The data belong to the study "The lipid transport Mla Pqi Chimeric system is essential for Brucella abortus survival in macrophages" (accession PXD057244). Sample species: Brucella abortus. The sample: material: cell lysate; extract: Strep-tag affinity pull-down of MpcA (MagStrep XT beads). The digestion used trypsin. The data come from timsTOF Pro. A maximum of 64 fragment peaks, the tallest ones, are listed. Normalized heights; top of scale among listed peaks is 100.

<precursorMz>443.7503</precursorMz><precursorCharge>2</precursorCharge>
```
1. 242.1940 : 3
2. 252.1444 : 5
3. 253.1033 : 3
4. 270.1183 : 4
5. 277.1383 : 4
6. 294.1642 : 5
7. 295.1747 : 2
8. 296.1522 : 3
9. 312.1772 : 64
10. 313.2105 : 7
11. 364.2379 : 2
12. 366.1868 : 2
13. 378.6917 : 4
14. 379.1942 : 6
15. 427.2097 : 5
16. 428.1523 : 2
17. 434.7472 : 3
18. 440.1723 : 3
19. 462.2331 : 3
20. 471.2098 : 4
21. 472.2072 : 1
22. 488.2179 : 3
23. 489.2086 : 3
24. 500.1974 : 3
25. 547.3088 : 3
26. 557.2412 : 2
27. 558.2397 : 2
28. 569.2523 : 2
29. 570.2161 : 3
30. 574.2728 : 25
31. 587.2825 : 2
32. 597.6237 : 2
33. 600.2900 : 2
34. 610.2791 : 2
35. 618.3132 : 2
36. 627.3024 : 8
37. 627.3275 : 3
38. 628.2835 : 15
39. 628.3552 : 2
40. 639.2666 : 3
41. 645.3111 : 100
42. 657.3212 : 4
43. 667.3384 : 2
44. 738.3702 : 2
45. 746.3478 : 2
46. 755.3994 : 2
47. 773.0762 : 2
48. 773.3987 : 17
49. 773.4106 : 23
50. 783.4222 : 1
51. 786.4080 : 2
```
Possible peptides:
1. LKAFDHR, probability 99%
Chemical formula: C40H63N13O10
Calculated monoisotopic mass: 885.4821 Da
Cleavages seen: 5 of 6
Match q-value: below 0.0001
Species: Brucella abortus
Fragment matches: 645.31 y5+, 312.18 y2+, 574.27 y4+, 773.41 y6+, 628.28 y5-NH3+, 627.30 y5-H2O+, 427.21 y3+, 378.69 y6-NH3++, 462.23 int KAFD, 434.75 p-H2O++, 755.40 y6-H2O+, 557.24 y4-NH3+